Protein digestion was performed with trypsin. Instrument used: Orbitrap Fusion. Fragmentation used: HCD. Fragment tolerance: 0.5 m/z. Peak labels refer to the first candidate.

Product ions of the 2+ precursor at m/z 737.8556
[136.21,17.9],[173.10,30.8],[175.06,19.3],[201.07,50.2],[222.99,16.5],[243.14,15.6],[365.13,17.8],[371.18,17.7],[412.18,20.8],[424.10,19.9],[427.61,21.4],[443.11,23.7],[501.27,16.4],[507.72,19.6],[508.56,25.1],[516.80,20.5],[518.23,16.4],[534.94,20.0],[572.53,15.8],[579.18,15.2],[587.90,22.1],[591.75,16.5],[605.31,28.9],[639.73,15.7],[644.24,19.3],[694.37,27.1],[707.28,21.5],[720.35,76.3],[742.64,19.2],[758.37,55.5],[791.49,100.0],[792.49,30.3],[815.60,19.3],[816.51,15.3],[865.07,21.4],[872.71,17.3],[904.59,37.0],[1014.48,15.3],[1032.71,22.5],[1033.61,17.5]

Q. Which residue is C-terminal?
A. It is arginine (R).

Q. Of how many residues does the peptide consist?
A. It has 13 residues.

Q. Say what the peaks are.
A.
175.06  y1 +R
518.23  y4 +DEV
605.31  y5 +S
720.35  y6 +D
791.49  y7 +A
904.59  y8 +I
1032.71  y9 +Q
516.80  y9++
201.07  b2 +AE
443.11  b4 +LE
501.27  y4-NH3
1014.48  y9-H2O
173.10  a2
792.49  y7 iso1
1033.61  y9 iso1

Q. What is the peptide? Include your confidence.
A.
1) AELEQIADSDEVR 99%